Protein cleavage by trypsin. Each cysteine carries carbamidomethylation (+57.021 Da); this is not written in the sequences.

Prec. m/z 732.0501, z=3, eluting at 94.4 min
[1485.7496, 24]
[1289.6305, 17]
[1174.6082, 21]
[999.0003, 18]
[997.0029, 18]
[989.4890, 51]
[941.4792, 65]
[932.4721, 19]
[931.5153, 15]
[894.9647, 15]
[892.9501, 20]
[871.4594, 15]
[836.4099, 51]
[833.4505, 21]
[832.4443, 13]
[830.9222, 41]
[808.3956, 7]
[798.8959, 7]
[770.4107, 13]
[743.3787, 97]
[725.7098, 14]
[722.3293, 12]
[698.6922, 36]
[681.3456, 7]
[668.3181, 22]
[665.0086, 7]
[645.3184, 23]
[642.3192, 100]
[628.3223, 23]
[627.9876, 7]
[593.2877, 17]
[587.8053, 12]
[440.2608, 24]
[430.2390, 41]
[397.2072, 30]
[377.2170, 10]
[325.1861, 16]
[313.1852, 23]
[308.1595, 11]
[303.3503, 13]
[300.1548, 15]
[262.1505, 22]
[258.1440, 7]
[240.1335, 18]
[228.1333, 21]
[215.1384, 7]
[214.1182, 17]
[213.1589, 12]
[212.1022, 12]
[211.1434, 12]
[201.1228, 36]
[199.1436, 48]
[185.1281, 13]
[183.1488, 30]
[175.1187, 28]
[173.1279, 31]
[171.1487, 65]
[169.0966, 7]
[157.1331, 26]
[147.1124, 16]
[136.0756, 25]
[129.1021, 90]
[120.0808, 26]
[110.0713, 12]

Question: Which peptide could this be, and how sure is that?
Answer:
  VVNPLGEPVDGKGPIETTESR [firm]

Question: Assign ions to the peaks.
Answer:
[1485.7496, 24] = y14
[1289.6305, 17] = y12
[1174.6082, 21] = y11
[999.0003, 18] = n/a
[997.0029, 18] = n/a
[989.4890, 51] = y9
[941.4792, 65] = y18^2
[932.4721, 19] = y8
[931.5153, 15] = n/a
[894.9647, 15] = n/a
[892.9501, 20] = y17^2
[871.4594, 15] = n/a
[836.4099, 51] = y16^2
[833.4505, 21] = n/a
[832.4443, 13] = n/a
[830.9222, 41] = n/a
[808.3956, 7] = n/a
[798.8959, 7] = y15-H2O^2
[770.4107, 13] = n/a
[743.3787, 97] = y14^2
[725.7098, 14] = n/a
[722.3293, 12] = y6
[698.6922, 36] = n/a
[681.3456, 7] = n/a
[668.3181, 22] = n/a
[665.0086, 7] = n/a
[645.3184, 23] = y12^2
[642.3192, 100] = n/a
[628.3223, 23] = n/a
[627.9876, 7] = y18^3
[593.2877, 17] = y5
[587.8053, 12] = y11^2
[440.2608, 24] = n/a
[430.2390, 41] = n/a
[397.2072, 30] = int PLGE
[377.2170, 10] = n/a
[325.1861, 16] = int NPL
[313.1852, 23] = b3
[308.1595, 11] = n/a
[303.3503, 13] = n/a
[300.1548, 15] = int LGE
[262.1505, 22] = y2
[258.1440, 7] = n/a
[240.1335, 18] = n/a
[228.1333, 21] = n/a
[215.1384, 7] = n/a
[214.1182, 17] = n/a
[213.1589, 12] = n/a
[212.1022, 12] = n/a
[211.1434, 12] = n/a
[201.1228, 36] = n/a
[199.1436, 48] = b2
[185.1281, 13] = n/a
[183.1488, 30] = n/a
[175.1187, 28] = y1
[173.1279, 31] = n/a
[171.1487, 65] = a2
[169.0966, 7] = n/a
[157.1331, 26] = n/a
[147.1124, 16] = n/a
[136.0756, 25] = n/a
[129.1021, 90] = n/a
[120.0808, 26] = n/a
[110.0713, 12] = n/a